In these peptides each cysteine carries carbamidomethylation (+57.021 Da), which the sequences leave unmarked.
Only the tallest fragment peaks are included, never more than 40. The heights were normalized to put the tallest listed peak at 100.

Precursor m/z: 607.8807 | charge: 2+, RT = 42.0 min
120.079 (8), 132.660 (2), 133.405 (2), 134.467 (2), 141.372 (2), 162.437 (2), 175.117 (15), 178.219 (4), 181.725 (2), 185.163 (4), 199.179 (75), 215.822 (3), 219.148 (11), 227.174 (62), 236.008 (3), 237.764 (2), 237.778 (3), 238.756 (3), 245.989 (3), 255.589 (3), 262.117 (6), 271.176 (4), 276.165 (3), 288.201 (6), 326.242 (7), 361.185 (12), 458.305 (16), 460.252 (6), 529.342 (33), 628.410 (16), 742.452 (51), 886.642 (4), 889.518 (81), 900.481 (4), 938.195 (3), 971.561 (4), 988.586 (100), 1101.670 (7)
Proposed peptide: IIVFNVAGIIR
Assignment confidence: 99%
Chemical formula: C58H99N15O13; Error: -6.4 ppm; Matched intensity: 89%; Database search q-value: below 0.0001; Source protein: Candidate pectin or pectate lyase Polysaccharide lyase family 1 (Fjoh_4093, A5FCG8); Protein positions: 128-138; Taxon: Flavobacterium johnsoniae; Measured neutral mass: 1213.747 Da; Order taken from the database: G8-I9
Explained peaks: {"y9": 988.586, "y8": 889.518, "a2": 199.179, "b2": 227.174, "y7": 742.452, "y5": 529.342, "y4": 458.305, "y6": 628.410, "y1": 175.117, "VFN internal": 361.185, "immonium F": 120.079, "y10": 1101.670, "b3": 326.242, "FN internal": 262.117, "VFNV internal": 460.252, "y2": 288.201, "y9-NH3": 971.561, "y2-NH3": 271.176}

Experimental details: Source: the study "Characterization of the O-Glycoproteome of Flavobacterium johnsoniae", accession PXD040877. The biological source of the sample is Flavobacterium johnsoniae UW101. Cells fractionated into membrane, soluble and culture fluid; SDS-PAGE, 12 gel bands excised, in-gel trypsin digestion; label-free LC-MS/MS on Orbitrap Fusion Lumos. Recorded for this sample: strain: UW101; material: soluble fraction; extract: SDS-PAGE gel bands, trypsin digest. enzyme=trypsin. Data acquired on Orbitrap Fusion Lumos.